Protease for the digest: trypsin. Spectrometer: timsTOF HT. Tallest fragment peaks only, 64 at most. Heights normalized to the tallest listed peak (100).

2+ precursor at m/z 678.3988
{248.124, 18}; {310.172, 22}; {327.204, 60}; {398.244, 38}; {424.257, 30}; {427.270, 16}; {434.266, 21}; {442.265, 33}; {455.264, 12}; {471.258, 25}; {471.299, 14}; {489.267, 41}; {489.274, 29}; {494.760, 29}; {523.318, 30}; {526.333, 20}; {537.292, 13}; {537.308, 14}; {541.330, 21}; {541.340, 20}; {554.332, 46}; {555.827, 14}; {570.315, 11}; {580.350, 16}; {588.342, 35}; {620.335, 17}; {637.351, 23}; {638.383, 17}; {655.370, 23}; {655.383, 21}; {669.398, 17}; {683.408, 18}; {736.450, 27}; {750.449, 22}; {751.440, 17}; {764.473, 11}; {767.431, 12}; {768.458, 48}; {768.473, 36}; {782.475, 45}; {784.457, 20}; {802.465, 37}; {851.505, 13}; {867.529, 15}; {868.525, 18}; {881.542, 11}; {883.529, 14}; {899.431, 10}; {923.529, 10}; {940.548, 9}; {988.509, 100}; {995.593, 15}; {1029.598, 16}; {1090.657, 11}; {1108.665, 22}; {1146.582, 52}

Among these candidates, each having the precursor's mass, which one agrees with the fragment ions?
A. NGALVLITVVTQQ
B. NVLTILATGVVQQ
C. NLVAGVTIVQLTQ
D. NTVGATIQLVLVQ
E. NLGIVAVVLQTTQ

Answer: C

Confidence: 0.99
Ions assigned: {"y2": 248.124, "y4": 489.267, "y5": 588.342, "y7": 802.465, "y10": 1029.598, "b3": 327.204, "b4": 398.244, "b5": 455.264, "b6": 554.332, "b7": 655.383, "b8": 768.458, "b9": 867.529, "b10": 995.593, "b11": 1108.665, "y4-H2O": 471.258, "y5-H2O": 570.315, "y6-H2O": 683.408, "y7-H2O": 784.457, "y8-H2O": 883.529, "y9-H2O": 940.548, "b3-NH3": 310.172, "b6-NH3": 537.308, "b8-H2O": 750.449, "b8-NH3": 751.440, "b11-H2O": 1090.657, "a5": 427.270, "a6": 526.333, "precursor-H2O++": 669.398, "internal-TIVQ": 442.265}